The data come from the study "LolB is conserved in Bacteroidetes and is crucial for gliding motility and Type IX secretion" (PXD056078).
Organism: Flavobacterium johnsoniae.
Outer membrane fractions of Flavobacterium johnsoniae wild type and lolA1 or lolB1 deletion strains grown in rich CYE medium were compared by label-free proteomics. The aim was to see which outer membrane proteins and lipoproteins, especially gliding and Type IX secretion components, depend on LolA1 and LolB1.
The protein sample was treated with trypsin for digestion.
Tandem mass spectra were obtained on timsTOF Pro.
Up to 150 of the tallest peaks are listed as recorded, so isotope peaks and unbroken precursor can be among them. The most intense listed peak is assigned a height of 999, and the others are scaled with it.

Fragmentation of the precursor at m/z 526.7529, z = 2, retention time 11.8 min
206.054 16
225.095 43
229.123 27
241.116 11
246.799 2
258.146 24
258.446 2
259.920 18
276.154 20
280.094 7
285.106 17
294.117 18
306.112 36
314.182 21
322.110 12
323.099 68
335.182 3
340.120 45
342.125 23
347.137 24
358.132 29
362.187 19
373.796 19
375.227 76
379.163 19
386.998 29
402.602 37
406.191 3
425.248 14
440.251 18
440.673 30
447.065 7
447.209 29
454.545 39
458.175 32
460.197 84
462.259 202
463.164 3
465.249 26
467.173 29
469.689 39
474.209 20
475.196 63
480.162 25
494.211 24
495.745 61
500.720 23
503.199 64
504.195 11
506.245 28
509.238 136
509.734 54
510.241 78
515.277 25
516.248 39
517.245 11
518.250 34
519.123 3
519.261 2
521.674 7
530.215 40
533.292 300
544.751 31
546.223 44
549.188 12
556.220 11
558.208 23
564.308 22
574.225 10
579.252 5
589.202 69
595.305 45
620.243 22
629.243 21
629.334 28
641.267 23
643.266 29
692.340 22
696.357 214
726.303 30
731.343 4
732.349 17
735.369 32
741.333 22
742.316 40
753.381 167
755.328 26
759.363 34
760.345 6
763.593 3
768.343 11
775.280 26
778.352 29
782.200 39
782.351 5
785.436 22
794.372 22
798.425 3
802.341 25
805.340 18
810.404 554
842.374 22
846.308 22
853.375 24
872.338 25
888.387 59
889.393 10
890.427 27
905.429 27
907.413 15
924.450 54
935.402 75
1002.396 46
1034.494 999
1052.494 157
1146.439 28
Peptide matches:
  QNGGYASVEK (confidence 99%)
Monoisotopic mass: 1051.4934 Da
Precursor mass error: -2.1 ppm
Intensity explained: 35%
Bonds covered: 8 of 9
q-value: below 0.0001
Annotated peaks:
* 276.154 = y2
* 375.227 = y3
* 462.259 = y4
* 533.292 = y5
* 696.357 = y6
* 753.381 = y7
* 810.404 = y8
* 924.450 = y9
* 258.146 = y2-H2O
* 515.277 = y5-H2O
* 735.369 = y7-H2O
* 907.413 = y9-NH3
* 225.095 = b2-H2O
* 340.120 = b4-NH3
* 503.199 = b5-NH3
* 574.225 = b6-NH3
* 760.345 = b8-NH3
* 888.387 = b9-H2O
* 518.250 = precursor-NH3²⁺
* 379.163 = internal GYAS
* 889.393 = b9-H2O+i